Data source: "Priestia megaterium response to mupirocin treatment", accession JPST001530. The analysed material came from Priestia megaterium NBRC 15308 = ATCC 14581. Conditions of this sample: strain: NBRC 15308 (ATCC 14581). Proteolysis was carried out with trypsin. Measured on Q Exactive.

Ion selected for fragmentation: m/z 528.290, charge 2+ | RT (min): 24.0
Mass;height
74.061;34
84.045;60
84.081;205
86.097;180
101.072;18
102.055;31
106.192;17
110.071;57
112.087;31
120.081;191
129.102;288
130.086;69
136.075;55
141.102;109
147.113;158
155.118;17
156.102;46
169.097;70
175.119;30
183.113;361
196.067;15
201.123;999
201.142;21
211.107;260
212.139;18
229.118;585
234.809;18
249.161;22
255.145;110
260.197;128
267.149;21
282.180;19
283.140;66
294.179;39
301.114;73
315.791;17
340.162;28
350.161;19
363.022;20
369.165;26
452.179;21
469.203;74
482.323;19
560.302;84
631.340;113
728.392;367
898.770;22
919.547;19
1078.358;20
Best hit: EVVPANGEIK
Confidence in the match: 0.99
Elemental formula: C46H78N12O16
Calculated mass: 1054.5659 Da
Share of listed intensity explained: 75%
Source protein: serine-type D-Ala-D-Ala carboxypeptidase (dacA, A0A0B6AVQ6)
Location: 316-325
Taxon: Priestia megaterium
What each peak is: 201.123: a2; 229.118: b2; 728.392: y7; 129.102: y1-H2O; 211.107: b2-H2O; 84.081: K-NH3 immonium; 86.097: L/I immonium; 147.113: y1; 260.197: y2; 631.340: y6; 141.102: internal PA-CO; 560.302: y5; 469.203: internal PANGE; 301.114: internal NGE; 169.097: internal PA; 130.086: y1-NH3; 283.140: internal PAN; 84.045: E-H2O immonium; 102.055: a1; 340.162: internal PANG